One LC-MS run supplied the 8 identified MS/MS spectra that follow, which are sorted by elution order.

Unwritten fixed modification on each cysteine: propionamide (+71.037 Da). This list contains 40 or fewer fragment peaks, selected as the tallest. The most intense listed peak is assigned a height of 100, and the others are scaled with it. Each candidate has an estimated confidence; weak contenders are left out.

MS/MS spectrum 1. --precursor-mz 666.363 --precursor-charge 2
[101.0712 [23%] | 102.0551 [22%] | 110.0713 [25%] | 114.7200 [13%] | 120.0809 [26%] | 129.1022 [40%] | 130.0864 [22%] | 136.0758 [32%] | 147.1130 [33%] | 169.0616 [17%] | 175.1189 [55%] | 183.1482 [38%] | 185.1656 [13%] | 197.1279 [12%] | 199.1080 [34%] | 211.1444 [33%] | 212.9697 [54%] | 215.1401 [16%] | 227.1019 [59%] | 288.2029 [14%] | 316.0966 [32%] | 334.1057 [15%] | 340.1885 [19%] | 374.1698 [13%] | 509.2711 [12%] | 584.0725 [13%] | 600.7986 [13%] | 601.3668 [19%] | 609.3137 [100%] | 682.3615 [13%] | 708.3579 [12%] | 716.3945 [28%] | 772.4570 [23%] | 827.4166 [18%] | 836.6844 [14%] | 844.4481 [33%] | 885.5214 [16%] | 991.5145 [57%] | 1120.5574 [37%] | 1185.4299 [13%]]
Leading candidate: LPEFQDEALLR with an M+1 precursor, 0.90
Mods: none
Observed mass: 1330.711 Da (M+1 peak)
Residues the ladder does not order: E7-L9
Fragment ions: 101.0712 is imm. Q | 102.0551 is imm. E | 120.0809 is imm. F | 175.1189 is y1 | 183.1482 is a2 | 199.1080 is internal-PE-CO | 211.1444 is b2 | 227.1019 is internal-PE | 288.2029 is y2 | 340.1885 is b3 | 374.1698 is internal-PEF | 600.7986 is y10-NH3++ | 601.3668 is y5 | 609.3137 is y10++ | 716.3945 is y6 | 827.4166 is y7-NH3 | 844.4481 is y7 | 991.5145 is y8 | 1120.5574 is y9

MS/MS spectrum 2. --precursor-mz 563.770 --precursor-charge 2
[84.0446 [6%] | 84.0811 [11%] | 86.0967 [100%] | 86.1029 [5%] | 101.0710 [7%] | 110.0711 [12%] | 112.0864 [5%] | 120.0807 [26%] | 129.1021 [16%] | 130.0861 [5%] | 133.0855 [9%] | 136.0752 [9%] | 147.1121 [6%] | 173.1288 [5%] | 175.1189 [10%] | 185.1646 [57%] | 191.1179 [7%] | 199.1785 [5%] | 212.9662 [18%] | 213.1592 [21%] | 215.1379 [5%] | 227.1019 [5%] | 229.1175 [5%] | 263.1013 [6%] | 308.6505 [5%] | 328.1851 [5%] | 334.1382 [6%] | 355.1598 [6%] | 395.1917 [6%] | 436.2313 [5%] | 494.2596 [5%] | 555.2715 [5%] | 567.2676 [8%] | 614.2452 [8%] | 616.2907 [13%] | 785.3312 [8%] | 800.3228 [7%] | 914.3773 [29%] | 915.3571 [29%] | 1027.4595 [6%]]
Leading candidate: VLEW(+31.99)MFNR, 0.85
Mods: dioxidation on W4
Observed mass: 1125.525 Da
Residues the ladder does not order: F6-N7
Fragment ions: 84.0446 is imm. E-H2O | 86.0967 is imm. L/I | 112.0864 is imm. R-NH3 | 120.0807 is imm. F | 175.1189 is y1 | 185.1646 is a2 | 213.1592 is b2 | 436.2313 is y3 | 567.2676 is y4 | 785.3312 is y5 | 914.3773 is y6 | 1027.4595 is y7

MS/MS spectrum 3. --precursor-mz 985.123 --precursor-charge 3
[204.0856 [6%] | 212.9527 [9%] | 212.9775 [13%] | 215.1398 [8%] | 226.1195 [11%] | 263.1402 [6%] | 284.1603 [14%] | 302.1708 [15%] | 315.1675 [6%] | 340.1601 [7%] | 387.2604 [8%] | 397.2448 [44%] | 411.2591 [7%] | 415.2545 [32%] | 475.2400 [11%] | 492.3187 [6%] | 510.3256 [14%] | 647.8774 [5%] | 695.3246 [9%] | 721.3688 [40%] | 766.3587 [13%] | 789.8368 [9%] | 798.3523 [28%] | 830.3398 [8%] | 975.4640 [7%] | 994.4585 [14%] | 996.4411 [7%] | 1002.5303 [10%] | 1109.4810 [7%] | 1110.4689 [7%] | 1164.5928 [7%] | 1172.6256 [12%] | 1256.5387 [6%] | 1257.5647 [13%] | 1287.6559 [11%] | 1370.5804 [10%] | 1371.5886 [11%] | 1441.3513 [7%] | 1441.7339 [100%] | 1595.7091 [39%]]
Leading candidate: AM(+15.99)AETFYLSNIVPQNFDNNAGYWNR with an M+2 precursor, 0.90
Mods: oxidation on M2
Observed mass: 2952.347 Da (M+2 peak)
Residues the ladder does not order: A1-Y7, L8-I11, P13-Q14, G21-Y22, W23-R25
Fragment ions: 226.1195 is b3-CH4SO | 315.1675 is internal-LSN | 340.1601 is internal-PQN | 475.2400 is y3 | 695.3246 is y5 | 766.3587 is y6 | 789.8368 is y13-NH3++ | 798.3523 is y13++ | 830.3398 is b7 | 994.4585 is y8 | 996.4411 is y17-NH3++ | 1109.4810 is y9 | 1256.5387 is y10 | 1257.5647 is b11 | 1370.5804 is y11 | 1371.5886 is y11 13C | 1595.7091 is y13

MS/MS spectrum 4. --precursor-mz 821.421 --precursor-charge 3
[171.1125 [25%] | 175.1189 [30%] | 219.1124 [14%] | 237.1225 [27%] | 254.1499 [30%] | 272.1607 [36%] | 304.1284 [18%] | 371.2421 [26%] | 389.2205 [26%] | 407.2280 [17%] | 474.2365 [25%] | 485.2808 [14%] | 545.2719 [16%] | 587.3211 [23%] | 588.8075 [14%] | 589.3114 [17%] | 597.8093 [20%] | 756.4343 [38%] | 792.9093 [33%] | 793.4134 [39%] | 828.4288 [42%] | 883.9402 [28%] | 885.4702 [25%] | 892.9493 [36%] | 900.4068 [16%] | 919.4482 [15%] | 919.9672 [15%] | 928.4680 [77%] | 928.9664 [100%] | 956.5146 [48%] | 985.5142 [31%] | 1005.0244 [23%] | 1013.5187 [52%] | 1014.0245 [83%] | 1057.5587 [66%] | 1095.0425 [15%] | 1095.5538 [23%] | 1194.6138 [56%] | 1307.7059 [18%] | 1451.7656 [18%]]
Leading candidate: LGTYGLAEAGGYLHTAEGTLNPVR with an M+2 precursor, 0.99
Mods: none
Observed mass: 2461.241 Da (M+2 peak)
Residues the ladder does not order: L1-G2, G5-L6, G10-Y12, G18-L20, P22-V23
Fragment ions: 171.1125 is b2 | 175.1189 is y1 | 254.1499 is b3-H2O | 272.1607 is b3 | 371.2421 is y3 | 474.2365 is b5-H2O | 485.2808 is y4 | 587.3211 is b6-H2O | 588.8075 is y11-H2O++ | 589.3114 is y11-H2O++ 13C | 597.8093 is y11++ | 756.4343 is y7 | 792.9093 is y15++ | 793.4134 is y15++ 13C | 828.4288 is y16++ | 883.9402 is y17-H2O++ | 885.4702 is y8 | 892.9493 is y17++ | 928.4680 is y18++ | 928.9664 is y18++ 13C | 956.5146 is y9 | 1013.5187 is y20++ | 1014.0245 is y20++ 13C | 1057.5587 is y10 | 1095.0425 is y21++ | 1095.5538 is y21++ 13C | 1194.6138 is y11 | 1307.7059 is y12

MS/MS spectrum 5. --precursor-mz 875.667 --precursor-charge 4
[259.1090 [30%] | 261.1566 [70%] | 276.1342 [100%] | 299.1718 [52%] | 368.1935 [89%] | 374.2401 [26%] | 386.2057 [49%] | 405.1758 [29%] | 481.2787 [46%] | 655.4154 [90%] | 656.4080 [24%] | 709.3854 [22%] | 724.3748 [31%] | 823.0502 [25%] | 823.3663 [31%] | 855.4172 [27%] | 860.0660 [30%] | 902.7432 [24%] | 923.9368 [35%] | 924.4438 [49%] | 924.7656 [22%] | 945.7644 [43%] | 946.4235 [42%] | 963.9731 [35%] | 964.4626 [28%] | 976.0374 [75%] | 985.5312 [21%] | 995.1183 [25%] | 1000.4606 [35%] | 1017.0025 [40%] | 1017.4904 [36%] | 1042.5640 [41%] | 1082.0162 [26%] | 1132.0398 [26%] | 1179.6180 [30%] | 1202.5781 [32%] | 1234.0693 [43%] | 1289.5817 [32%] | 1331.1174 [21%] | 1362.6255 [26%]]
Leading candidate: GLQSIFQEQGM(+15.99)TESVHTWQDHGYLATYINK with an M+2 precursor, 0.98
Mods: oxidation on M11
Observed mass: 3498.639 Da (M+2 peak)
Residues the ladder does not order: G1-Q3, F6-Q7, E8-Q9, G10-M11, T12-E13, S14-V15, T17-D20, Y23-L24, A25-Y27, N29-K30
Fragment ions: 261.1566 is y2 | 276.1342 is internal-FQ | 299.1718 is b3 | 368.1935 is b4-H2O | 374.2401 is y3 | 386.2057 is b4 | 405.1758 is internal-FQE | 481.2787 is b5-H2O | 709.3854 is y6 | 823.0502 is y21+++ | 855.4172 is y14++ | 923.9368 is y15++ | 924.4438 is y15++ 13C | 964.4626 is y16-H2O++ | 985.5312 is y8 | 1000.4606 is y25+++ | 1017.0025 is y17++ | 1042.5640 is y9 | 1132.0398 is y19++ | 1179.6180 is y10 | 1234.0693 is y21++ | 1289.5817 is y22-NH3++ | 1362.6255 is y23++

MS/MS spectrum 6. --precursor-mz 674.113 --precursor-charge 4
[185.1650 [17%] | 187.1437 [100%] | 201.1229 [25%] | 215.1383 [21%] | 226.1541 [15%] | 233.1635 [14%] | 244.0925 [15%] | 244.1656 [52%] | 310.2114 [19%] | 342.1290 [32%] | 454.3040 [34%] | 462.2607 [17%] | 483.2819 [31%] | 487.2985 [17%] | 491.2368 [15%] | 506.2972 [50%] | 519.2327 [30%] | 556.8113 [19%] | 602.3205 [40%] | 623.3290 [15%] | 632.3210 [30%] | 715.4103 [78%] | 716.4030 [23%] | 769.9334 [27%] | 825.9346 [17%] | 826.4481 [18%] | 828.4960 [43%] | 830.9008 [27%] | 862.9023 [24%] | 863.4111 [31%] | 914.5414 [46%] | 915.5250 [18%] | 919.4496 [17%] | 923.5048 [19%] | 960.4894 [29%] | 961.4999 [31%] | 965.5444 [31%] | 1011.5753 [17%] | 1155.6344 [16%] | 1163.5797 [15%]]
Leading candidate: TIPYSDKLFEMVLGSPPYTVPLPK with an M+1 precursor, 0.90
Mods: none
Observed mass: 2692.423 Da (M+1 peak)
Residues the ladder does not order: T1-I2, P3-L13, G14-S15, P17-V20, P21-L22, P23-K24
Fragment ions: 187.1437 is a2 | 215.1383 is b2 | 226.1541 is y2-H2O | 244.1656 is y2 | 310.2114 is internal-VPL | 454.3040 is y4 | 506.2972 is y9++ | 914.5414 is y8 | 1011.5753 is y9 | 1155.6344 is y11

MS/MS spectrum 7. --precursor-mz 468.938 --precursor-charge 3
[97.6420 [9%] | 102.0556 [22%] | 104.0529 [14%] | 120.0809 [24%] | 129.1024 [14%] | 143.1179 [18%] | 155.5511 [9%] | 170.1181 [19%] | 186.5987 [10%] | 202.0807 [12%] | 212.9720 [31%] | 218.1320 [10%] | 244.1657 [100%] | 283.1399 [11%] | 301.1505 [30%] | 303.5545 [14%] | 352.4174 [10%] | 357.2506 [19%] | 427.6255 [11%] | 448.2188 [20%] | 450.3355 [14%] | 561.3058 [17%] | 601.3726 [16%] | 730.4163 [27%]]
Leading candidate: NSVFLIEMLLPK with an M+1 precursor, 0.99
Mods: none
Observed mass: 1403.792 Da (M+1 peak)
Residues the ladder does not order: N1-S2, M8-L9, P11-K12
Fragment ions: 102.0556 is imm. E | 104.0529 is imm. M | 120.0809 is imm. F | 129.1024 is y1-H2O | 202.0807 is b2 | 244.1657 is y2 | 283.1399 is b3-H2O | 301.1505 is b3 | 357.2506 is y3 | 448.2188 is b4 | 561.3058 is b5 | 601.3726 is y5 | 730.4163 is y6

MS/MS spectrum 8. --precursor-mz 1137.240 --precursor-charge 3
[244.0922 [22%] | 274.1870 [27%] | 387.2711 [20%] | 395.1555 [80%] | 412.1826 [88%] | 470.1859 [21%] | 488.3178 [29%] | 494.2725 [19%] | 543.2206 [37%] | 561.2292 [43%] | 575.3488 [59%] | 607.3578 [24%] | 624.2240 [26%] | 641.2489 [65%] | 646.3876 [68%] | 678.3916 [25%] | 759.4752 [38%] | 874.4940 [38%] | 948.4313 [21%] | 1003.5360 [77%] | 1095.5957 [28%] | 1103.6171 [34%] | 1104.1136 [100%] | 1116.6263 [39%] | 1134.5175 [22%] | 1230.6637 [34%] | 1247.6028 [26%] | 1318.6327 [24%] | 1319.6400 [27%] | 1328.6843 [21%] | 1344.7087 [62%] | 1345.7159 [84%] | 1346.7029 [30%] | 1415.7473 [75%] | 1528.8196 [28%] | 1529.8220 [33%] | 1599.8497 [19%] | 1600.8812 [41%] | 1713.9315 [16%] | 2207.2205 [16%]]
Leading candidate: GADMSVPDEQGNPPLWLALANNLEDIASTLVR with an M+3 precursor, 0.95
Mods: none
Observed mass: 3408.698 Da (M+3 peak)
Residues the ladder does not order: G1-D3, M4-V6, P7-N12, P13-L17, V31-R32
Fragment ions: 244.0922 is b3 | 274.1870 is y2 | 387.2711 is y3 | 470.1859 is internal-PDEQ | 488.3178 is y4 | 494.2725 is internal-PPLW | 543.2206 is b6-H2O | 561.2292 is b6 | 575.3488 is y5 | 607.3578 is internal-PPLWL | 641.2489 is internal-PDEQGN | 646.3876 is y6 | 678.3916 is internal-PPLWLA | 759.4752 is y7 | 874.4940 is y8 | 1003.5360 is y9 | 1103.6171 is y20++ | 1104.1136 is y20++ 13C | 1116.6263 is y10 | 1230.6637 is y11 | 1344.7087 is y12 | 1345.7159 is y12 13C | 1415.7473 is y13 | 1528.8196 is y14 | 1529.8220 is y14 13C | 1599.8497 is y15

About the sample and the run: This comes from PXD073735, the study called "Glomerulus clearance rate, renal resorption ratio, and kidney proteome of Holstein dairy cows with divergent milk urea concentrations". Source organism: Bos taurus. Sample conditions: strain: German Holstein; material: kidney cortex and medulla; medium: total mixed ration, 15% crude protein. Digestion: trypsin. MS/MS acquired on Q Exactive HF.